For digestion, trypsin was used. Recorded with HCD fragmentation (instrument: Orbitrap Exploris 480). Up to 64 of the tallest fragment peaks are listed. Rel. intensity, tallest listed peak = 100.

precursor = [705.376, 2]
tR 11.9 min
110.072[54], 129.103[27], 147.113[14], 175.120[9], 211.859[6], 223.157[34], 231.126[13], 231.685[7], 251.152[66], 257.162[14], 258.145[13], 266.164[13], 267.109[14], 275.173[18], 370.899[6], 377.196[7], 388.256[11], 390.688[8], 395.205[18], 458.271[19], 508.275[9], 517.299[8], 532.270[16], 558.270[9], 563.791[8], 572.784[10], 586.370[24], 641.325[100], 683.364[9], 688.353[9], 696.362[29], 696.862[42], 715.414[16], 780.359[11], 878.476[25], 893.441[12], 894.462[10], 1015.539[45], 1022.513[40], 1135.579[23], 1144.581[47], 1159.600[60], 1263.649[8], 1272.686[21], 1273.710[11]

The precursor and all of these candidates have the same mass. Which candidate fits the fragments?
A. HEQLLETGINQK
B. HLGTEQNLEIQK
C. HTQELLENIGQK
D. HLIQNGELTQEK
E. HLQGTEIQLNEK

HLGTEQNLEIQK, candidate B.

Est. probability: 98%
Assigned peaks:
m/z 251.152: b2
m/z 1159.600: y10
m/z 110.072: immonium H
m/z 696.862: precursor-NH3++
m/z 223.157: a2
m/z 696.362: precursor-H2O++
m/z 129.103: y1-H2O
m/z 1135.579: b10
m/z 1272.686: y11
m/z 275.173: y2
m/z 257.162: y2-H2O
m/z 147.113: y1
m/z 258.145: y2-NH3
m/z 893.441: b8
m/z 780.359: b7
m/z 388.256: y3
m/z 517.299: y4
m/z 1263.649: b11
m/z 390.688: b7++
Probable second peptide in the scan: KHEHYEKPSVR (2+, m/z 705.37): y1 175.120, b2 266.164, b3 395.205, y4 458.271, y5 586.370, y6 715.414, y7 878.476, y8 1015.539, y9 1144.581